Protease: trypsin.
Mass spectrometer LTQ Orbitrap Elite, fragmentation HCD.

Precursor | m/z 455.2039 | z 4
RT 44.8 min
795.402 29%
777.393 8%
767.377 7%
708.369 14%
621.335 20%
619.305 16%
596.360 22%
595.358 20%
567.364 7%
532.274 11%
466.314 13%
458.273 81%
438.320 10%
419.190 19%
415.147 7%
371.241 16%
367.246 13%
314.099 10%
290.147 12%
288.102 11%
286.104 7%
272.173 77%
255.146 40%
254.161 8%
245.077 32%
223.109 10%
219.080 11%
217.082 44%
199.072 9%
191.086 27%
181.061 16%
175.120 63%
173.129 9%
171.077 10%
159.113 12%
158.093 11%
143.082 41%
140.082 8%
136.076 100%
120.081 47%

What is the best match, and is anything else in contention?
DESTDSGLSMSSYSVPR
Reliability: secure

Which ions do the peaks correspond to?
175.120 [y1], 272.173 [y2], 371.241 [y3], 458.273 [y4], 621.335 [y5], 708.369 [y6], 795.402 [y7], 245.077 [b2], 158.093 [y1-17], 255.146 [y2-17], 777.393 [y7-18], 314.099 [b3-18], 415.147 [b4-18], 217.082 [a2], 191.086 [int(SM-28)], 219.080 [int(SM)], 136.076 [imm Y]
Probable co-eluting peptide: RPIVEFSLEDR [z=3] - 254.161 [b2], 290.147 [y2], 367.246 [b3], 419.190 [y3], 466.314 [b4], 532.274 [y4], 595.358 [b5], 619.305 [y5]